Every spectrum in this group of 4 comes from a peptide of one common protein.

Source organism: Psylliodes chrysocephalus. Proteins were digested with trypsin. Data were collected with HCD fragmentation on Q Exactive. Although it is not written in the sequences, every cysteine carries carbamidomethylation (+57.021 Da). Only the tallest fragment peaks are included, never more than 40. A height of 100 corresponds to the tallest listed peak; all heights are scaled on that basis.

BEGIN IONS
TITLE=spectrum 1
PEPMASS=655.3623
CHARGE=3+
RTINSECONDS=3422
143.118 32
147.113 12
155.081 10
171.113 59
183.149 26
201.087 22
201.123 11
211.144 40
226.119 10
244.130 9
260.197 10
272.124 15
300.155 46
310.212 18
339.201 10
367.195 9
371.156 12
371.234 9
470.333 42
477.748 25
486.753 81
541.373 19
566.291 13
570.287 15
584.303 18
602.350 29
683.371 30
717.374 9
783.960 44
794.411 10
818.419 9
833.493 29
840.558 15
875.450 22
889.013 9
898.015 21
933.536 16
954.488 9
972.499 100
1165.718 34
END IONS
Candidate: EAAIAAGVPIVPGTDGPVTTK
Conf.: 0.99
Not ruled out: none found
Peak labels: y10 972.499; y10^2 486.753; int(PI) 211.144; b8 683.371; y6 602.350; int(PI-CO) 183.149; y10-H2O^2 477.748; b2 201.087; y9 875.450; b7 584.303; int(VPI) 310.212; b3 272.124; b7-H2O 566.291; y1 147.113; int(PGTD) 371.156; int(VT) 201.123; int(PG) 155.081; y7 717.374; b4-H2O 367.195; a3 244.130; y8 818.419; y10-H2O 954.488
Probably co-isolated: VAEVGTDKPVESVLAPLIK, charge 3, m/z 655.72; its peaks: b2 171.113; y2 260.197; b3 300.155; y4 470.333; y5 541.373; y8 840.558; y11 1165.718

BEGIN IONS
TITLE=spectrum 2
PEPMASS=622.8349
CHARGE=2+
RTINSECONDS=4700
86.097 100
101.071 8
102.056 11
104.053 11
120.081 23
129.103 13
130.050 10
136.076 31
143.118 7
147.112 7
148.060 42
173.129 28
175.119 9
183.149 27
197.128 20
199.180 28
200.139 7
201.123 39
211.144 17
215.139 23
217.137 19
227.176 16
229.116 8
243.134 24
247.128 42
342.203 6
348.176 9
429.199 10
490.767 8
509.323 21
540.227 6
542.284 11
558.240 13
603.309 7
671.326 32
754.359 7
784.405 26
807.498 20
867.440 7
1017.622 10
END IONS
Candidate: LEAEDLIITVE
Conf.: 0.99
Not ruled out: none found
Peak labels: imm. L/I 86.097; y2 247.128; y1 148.060; int(TV) 201.123; b6 671.326; int(LI-CO) 199.180; int(TV-CO) 173.129; b7 784.405; b2 243.134; a2 215.139; int(LI) 227.176; b5 558.240; imm. E 102.056; y1-H2O 130.050; int(AEDL) 429.199; y3 348.176; y2-H2O 229.116; int(DLI) 342.203; b5-H2O 540.227

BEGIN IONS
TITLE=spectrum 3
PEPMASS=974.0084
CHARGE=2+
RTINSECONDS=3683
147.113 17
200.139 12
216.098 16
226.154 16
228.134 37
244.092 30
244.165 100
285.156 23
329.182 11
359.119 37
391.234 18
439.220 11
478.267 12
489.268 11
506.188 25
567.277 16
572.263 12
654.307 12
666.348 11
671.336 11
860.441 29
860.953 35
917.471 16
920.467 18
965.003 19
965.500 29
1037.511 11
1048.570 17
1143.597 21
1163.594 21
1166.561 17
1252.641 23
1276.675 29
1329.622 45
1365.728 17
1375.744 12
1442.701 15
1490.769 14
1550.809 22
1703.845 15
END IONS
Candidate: LNTQDVLDKAEELSFPK
Conf.: 0.99
Not ruled out: none found
Peak labels: y2 244.165; b2 228.134; precursor-NH3^2 965.500; y11 1276.675; y15^2 860.441; y10 1163.594; precursor-H2O^2 965.003; y3 391.234; y8 920.467; y9 1048.570; y1 147.113; y2-H2O 226.154; int(NT) 216.098; y16^2 917.471; b15 1703.845; y13 1490.769; b6-NH3 654.307; y12 1375.744; b5 572.263; a2 200.139; y4 478.267; b3 329.182; b6 671.336
Probably co-isolated: NEDFIYEEELVQYEK, charge 2, m/z 974.44; its peaks: b2 244.092; b3 359.119; y3 439.220; b4 506.188; y4 567.277; y5 666.348; y8 1037.511; y9 1166.561; y10 1329.622; y11 1442.701

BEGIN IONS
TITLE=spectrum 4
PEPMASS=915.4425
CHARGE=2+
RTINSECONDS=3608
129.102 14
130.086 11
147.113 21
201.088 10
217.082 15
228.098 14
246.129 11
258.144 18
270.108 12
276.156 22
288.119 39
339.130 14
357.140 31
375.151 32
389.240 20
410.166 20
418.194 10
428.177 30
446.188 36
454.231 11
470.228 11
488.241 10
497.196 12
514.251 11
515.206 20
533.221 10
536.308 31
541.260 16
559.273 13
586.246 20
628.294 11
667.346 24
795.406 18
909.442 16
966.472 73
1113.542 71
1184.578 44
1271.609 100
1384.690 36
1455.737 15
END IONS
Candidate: ASSEALSAFGNGAMFIEK
Conf.: 0.99
Not ruled out: none found
Peak labels: y12 1271.609; y9 966.472; y10 1113.542; y11 1184.578; int(SEA) 288.119; y13 1384.690; b5 446.188; b4 375.151; y4 536.308; b4-H2O 357.140; b5-H2O 428.177; y5 667.346; y2 276.156; y1 147.113; y3 389.240; y2-H2O 258.144; y7 795.406; b6-H2O 541.260; y8 909.442; int(SE) 217.082; y14 1455.737; y1-H2O 129.102; b3-H2O 228.098; b6 559.273; int(SEA-H2O) 270.108; y1-NH3 130.086; b7-H2O 628.294; a5 418.194; int(EA) 201.088

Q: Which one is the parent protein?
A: Pyruvate carboxylase (PSYICH_LOCUS11609, A0A9P0CYZ9).

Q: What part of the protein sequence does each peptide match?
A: EAAIAAGVPIVPGTDGPVTTK (151-171), ASSEALSAFGNGAMFIEK (214-231), LNTQDVLDKAEELSFPK (932-948), LEAEDLIITVE (1174-1184).

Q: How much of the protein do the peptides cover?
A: Coverage: 67 of 1184 residues, 6%.